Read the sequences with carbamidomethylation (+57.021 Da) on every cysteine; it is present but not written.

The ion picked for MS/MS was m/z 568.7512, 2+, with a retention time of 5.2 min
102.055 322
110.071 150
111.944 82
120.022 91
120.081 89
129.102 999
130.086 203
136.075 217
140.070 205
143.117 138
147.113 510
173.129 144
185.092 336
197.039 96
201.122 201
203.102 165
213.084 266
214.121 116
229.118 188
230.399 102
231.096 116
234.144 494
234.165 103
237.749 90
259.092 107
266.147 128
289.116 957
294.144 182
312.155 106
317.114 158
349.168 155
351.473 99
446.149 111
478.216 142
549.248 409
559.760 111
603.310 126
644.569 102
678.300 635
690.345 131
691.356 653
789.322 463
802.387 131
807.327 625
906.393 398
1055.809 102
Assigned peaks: 147.113 y1 +K, 234.144 y2 +S, 349.168 y3 +D, 478.216 y4 +E, 549.248 y5 +A, 678.300 y6 +E, 807.327 y7 +E, 906.393 y8 +V, 231.096 b2 +ET, 129.102 y1-H2O, 130.086 y1-NH3, 789.322 y7-H2O, 213.084 b2-H2O, 312.155 b3-H2O, 102.055 a1, 203.102 a2, 173.129 internal TV-CO, 201.122 internal TV, 229.118 internal VE, 259.092 internal EE
Likeliest peptide: ETVEEAEDSK
How sure: very high, 99%
Molecular formula: C45H73N11O23
Calculated monoisotopic mass: 1135.4881 Da
Share of listed intensity explained: 58%
Measured neutral mass: 1135.488 Da
Order not fixed by the main ion series: E1-T2

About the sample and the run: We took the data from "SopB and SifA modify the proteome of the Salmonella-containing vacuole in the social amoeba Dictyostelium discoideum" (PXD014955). Organisms in this study: Dictyostelium discoideum and Salmonella enterica subsp. enterica serovar Typhimurium str. 14028S. Experimental condition: fraction: gel slice 1. Protein digestion was performed with trypsin. Fragmentation by HCD; spectra measured on Q Exactive.